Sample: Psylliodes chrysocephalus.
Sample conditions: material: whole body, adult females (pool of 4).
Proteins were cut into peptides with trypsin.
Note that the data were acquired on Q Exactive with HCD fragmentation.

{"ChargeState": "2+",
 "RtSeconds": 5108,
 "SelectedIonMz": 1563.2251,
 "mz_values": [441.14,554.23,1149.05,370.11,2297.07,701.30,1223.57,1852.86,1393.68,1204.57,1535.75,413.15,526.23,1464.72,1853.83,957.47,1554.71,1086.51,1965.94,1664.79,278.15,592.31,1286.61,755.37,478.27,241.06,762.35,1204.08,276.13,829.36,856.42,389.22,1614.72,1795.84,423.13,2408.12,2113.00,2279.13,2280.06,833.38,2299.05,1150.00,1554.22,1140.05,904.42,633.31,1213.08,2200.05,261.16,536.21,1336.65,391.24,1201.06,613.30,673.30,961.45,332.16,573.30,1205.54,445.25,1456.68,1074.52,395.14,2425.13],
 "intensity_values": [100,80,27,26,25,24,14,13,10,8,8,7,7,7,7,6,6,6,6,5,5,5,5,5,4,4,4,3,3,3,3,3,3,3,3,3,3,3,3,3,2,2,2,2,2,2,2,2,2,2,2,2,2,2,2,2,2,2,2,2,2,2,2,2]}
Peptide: C[Pyro-carbamidomethyl]PEALFQPSFLGMEAAGIHETTYNSIMK, likely
Precursor neutral mass: 3124.436 Da
Matched peaks: 278.15: y2+, 391.24: y3+, 478.27: y4+, 592.31: y5+, 755.37: y6+, 856.42: y7+, 957.47: y8+, 1086.51: y9+, 1223.57: y10+, 1336.65: y11+, 1393.68: y12+, 1464.72: y13+, 1535.75: y14+, 1664.79: y15+, 1795.84: y16+, 1852.86: y17+, 1965.94: y18+, 2113.00: y19+, 2200.05: y20+, 1149.05: y21++, 1213.08: y22++, 1286.61: y23++, 241.06: b2+, 370.11: b3+, 441.14: b4+, 554.23: b5+, 701.30: b6+, 829.36: b7+, 2280.06: y21-NH3+, 1140.05: y21-H2O++, 2408.12: y22-NH3+, 1204.08: y22-H2O++, 1204.57: y22-NH3++, 423.13: b4-H2O+, 536.21: b5-H2O+, 413.15: a4+, 526.23: a5+, 673.30: a6+, 1554.22: precursor-H2O++, 1554.71: precursor-NH3++, 261.16: int LF, 276.13: int FQ, 332.16: int PSF, 389.22: int LFQ, 445.25: int PSFL, 633.31: int PSFLGM